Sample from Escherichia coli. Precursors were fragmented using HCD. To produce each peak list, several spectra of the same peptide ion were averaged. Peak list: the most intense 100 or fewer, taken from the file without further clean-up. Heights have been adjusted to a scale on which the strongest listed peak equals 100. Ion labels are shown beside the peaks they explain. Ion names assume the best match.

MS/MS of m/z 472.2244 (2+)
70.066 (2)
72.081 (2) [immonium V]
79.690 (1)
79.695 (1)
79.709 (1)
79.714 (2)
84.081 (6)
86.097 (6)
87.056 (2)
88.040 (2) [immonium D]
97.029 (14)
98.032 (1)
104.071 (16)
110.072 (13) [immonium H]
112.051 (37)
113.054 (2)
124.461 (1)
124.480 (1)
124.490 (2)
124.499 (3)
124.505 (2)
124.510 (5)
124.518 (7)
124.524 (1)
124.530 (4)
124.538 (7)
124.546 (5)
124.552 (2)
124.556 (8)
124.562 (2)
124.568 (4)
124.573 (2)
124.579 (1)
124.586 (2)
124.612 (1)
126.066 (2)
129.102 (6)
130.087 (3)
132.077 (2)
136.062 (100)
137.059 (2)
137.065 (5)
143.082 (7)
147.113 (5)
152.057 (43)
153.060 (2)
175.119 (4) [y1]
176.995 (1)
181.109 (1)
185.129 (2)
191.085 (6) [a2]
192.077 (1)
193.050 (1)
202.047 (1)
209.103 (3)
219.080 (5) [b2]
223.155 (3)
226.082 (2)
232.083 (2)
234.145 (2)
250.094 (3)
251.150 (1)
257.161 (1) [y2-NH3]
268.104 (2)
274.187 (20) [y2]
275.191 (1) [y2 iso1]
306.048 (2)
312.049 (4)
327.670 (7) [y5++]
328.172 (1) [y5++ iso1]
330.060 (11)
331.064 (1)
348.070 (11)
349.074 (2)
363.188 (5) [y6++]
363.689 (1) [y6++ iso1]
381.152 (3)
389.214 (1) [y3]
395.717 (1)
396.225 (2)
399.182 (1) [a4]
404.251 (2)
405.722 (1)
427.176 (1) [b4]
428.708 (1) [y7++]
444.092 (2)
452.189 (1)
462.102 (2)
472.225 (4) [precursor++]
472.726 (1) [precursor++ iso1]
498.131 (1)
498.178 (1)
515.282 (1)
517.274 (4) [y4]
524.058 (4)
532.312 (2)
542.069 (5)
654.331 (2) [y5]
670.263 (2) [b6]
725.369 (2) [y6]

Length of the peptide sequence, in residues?
8 residues in total.

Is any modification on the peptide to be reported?
No modifications to list.

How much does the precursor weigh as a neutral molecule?
Mass (neutral) 942.434 Da, computed as (m/z − 1.00728) × 2.

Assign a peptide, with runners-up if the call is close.
* SMAHQDVR - almost certain